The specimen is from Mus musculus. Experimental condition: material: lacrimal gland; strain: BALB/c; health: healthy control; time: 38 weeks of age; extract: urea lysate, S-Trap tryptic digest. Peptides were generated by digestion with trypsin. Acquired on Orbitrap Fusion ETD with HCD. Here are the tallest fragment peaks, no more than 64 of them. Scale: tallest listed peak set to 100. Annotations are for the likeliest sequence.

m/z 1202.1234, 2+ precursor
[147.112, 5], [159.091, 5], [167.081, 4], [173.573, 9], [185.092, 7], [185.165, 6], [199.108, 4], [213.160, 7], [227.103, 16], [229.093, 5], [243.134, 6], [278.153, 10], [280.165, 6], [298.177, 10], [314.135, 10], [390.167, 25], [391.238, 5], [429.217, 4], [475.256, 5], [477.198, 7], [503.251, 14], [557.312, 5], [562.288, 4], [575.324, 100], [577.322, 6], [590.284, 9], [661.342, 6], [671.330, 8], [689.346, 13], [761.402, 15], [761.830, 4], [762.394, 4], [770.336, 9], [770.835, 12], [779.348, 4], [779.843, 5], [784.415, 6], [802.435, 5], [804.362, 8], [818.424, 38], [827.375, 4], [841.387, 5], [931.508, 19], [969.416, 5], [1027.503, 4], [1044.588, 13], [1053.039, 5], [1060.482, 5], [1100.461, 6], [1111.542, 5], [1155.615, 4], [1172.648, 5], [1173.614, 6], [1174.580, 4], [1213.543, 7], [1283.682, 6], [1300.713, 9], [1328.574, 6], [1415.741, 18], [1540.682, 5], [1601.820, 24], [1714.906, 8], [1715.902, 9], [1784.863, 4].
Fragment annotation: 147.11 [y1], 278.15 [y2], 391.24 [y3], 575.32 [y5], 761.40 [y6], 818.42 [y7], 931.51 [y8], 1044.59 [y9], 1172.65 [y10], 1300.71 [y11], 1415.74 [y12], 1601.82 [y13], 1714.91 [y14], 213.16 [b2], 689.35 [b6], 802.44 [b7], 557.31 [y5-H2O], 1155.62 [y10-NH3], 1283.68 [y11-NH3], 784.42 [b7-H2O], 185.17 [a2], 167.08 [internal SP-H2O], 185.09 [internal SP], 199.11 [internal PE-CO], 227.10 [internal PE], 280.17 [internal LSP-H2O], 298.18 [internal LSP], 314.14 [internal SPE], 390.17 [internal PEY], 429.22 [internal PSIM], 477.20 [internal SPEY], 503.25 [internal PEYL], 804.36 [internal PEYLWD], 159.09 [W immonium], 1715.90 [y14 M+1]
Possible sequences:
1. VLSPEYLWDQQLLGWPSIMK: high, 99%
Modified residues: none
Formula: C114H171N25O30S
Monoisotopic mass: 2402.2344 Da
Precursor error: -0.9 ppm
Intensity explained: 73%
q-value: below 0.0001
From protein: Histo-blood group ABO system transferase (Abo, P38649)
Location: 297-316
Observed mass: 2402.232 Da
Stretches of unproven order: V1-L2, S3-Y6, P16-S17